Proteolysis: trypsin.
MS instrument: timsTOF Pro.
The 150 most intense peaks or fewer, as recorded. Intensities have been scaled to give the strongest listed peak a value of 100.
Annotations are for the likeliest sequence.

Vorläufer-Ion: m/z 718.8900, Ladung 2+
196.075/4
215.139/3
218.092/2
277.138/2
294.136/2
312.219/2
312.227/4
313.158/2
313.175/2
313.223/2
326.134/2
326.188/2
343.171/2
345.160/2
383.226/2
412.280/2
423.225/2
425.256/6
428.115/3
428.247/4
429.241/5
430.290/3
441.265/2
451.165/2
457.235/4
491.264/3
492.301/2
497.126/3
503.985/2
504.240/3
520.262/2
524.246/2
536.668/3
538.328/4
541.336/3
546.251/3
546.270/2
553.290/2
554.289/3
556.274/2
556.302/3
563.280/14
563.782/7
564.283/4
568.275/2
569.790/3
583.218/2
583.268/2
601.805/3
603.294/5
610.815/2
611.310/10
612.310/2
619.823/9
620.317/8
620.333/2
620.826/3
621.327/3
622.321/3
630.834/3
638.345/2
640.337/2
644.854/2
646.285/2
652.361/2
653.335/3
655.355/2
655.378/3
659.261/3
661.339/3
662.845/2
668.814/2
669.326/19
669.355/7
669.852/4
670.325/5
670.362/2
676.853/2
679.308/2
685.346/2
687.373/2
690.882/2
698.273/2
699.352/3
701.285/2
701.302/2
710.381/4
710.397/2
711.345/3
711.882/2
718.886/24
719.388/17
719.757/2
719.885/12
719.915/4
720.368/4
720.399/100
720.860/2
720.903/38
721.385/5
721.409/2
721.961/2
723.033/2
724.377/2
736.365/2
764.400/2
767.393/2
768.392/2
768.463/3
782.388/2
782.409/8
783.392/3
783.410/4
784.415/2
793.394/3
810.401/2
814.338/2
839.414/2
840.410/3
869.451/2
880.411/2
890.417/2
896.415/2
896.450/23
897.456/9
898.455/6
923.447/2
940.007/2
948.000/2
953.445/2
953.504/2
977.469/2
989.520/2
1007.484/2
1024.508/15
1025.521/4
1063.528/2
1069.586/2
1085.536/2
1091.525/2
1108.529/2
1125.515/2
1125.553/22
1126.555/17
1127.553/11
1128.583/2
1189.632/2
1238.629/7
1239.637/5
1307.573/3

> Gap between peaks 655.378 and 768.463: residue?
A residue mass of 113.084, that of leucine or isoleucine (L/I), matches the observed gap of 113.085.

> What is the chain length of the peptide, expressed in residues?
Peptide length = 12 residues.

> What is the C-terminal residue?
Arginine, written R.

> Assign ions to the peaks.
  425.256 y3 +LHR
  669.326 y5 +DE
  782.409 y6 +I
  896.450 y7 +N
  1024.508 y8 +Q
  1125.553 y9 +T
  563.280 y9²⁺
  1238.629 y10 +I
  619.823 y10²⁺
  669.355 y11²⁺ +V
  312.227 b3 +VVI
  541.336 b5 +TQ
  655.378 b6 +N
  768.463 b7 +I
  764.400 y6-H2O
  1007.484 y8-NH3
  504.240 y8-NH3²⁺
  1108.529 y9-NH3
  610.815 y10-H2O²⁺
  611.310 y10-NH3²⁺
  638.345 b6-NH3
  710.381 precursor-NH3²⁺
  718.886 precursor²⁺
  215.139 IT internal
  457.235 ITQN internal
  563.782 y9²⁺ isotope
  564.283 y9²⁺ 2nd isotope
  669.852 y11²⁺ isotope
  670.325 y5 isotope
  719.388 precursor²⁺ isotope
  719.885 precursor²⁺ 2nd isotope
  783.410 y6 isotope
  784.415 y6 2nd isotope
  897.456 y7 isotope
  898.455 y7 2nd isotope
  1126.555 y9 isotope
  1127.553 y9 2nd isotope
  1239.637 y10 isotope

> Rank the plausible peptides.
1. VVITQNIDELHR - confident